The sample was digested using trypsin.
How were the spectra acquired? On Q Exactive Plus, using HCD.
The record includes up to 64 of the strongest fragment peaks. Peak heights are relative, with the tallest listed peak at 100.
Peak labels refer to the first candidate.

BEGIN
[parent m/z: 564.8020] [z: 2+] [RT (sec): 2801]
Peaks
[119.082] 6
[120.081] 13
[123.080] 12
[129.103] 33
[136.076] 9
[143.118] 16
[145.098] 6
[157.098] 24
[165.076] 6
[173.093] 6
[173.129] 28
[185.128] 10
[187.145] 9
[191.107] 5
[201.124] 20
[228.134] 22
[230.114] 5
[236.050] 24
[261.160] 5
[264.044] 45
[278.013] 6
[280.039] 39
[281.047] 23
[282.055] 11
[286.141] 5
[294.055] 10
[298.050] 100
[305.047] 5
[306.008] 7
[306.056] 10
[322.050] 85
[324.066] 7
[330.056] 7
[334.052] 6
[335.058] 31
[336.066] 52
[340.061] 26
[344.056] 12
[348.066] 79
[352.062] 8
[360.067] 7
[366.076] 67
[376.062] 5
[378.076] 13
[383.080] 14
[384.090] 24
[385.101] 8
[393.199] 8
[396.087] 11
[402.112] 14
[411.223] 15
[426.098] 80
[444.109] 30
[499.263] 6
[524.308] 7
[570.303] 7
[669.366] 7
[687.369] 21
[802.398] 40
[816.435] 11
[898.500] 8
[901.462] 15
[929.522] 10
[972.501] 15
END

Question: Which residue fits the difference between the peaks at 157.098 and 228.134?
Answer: Spacing 71.036 -> alanine (A), residue mass 71.037.

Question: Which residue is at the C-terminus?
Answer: Arginine (R)

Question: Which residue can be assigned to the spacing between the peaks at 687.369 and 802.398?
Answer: Gap: 115.029 | Match: aspartate (D) | Residue mass: 115.027

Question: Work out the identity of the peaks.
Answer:
a(2)	129.103
imm(Y)	136.076
b(2)	157.098
y(1)	185.128
b(3)	228.134
y(3)	411.223
y(4)	524.308
y(5)-H2O	669.366
y(5)	687.369
y(6)	802.398
y(7)	901.462
y(8)	972.501

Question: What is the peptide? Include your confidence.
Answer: GVAVDYLPER(+10.01)
Reliability: 0.99

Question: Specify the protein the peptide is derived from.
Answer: Prolyl 4-hydroxylase subunit alpha-1 (P4HA1, P13674), residues 277 to 286.